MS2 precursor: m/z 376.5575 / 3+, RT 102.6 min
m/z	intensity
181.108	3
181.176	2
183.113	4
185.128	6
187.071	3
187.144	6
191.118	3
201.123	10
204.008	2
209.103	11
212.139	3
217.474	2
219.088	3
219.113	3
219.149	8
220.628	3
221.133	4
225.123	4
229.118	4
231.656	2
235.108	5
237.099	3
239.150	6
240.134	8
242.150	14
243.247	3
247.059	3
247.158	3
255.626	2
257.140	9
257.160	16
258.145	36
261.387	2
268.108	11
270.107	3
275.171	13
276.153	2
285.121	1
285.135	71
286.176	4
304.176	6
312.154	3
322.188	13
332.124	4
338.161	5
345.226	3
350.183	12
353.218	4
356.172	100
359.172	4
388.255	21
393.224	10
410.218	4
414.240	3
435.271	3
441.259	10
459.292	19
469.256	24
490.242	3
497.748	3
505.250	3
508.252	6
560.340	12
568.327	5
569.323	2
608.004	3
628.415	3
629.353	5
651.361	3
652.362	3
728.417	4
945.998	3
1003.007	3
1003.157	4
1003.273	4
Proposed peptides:
#1 FHALVTALQK [confident, 99%]
Chemical formula: C53H86N14O13
Calculated mass: 1126.6499 Da
Precursor mass error: +0.7 ppm
Share of listed intensity explained: 66%
Backbone bonds with an ion: 7 of 9
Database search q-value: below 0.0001
Source protein: Bacteriochlorophyll synthase, 23 kDa subunit (bchJ, H2VFJ8)
Precursor neutral mass: 1126.651 Da
Stretches of unproven order: F1-H2, Q9-K10
Fragment assignments: 275.17: y2, 388.26: y3, 459.29: y4, 560.34: y5, 285.14: b2, 356.17: b3, 469.26: b4, 568.33: b5, 257.16: y2-H2O, 258.15: y2-NH3, 338.16: b3-H2O, 651.36: b6-H2O, 257.14: a2, 441.26: a4, 181.11: HA-CO internal, 183.11: VT-H2O internal, 185.13: AL internal, 201.12: VT internal, 209.10: HA internal, 242.15: LQ internal, 286.18: TAL internal, 322.19: HAL internal

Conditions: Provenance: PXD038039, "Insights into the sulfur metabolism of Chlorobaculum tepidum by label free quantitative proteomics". Biological source: Chlorobaculum tepidum TLS. Conditions of this sample: material: whole cell lysate; time: 40 hours post incubation. Proteolytic enzyme: trypsin. Fragmentation = HCD.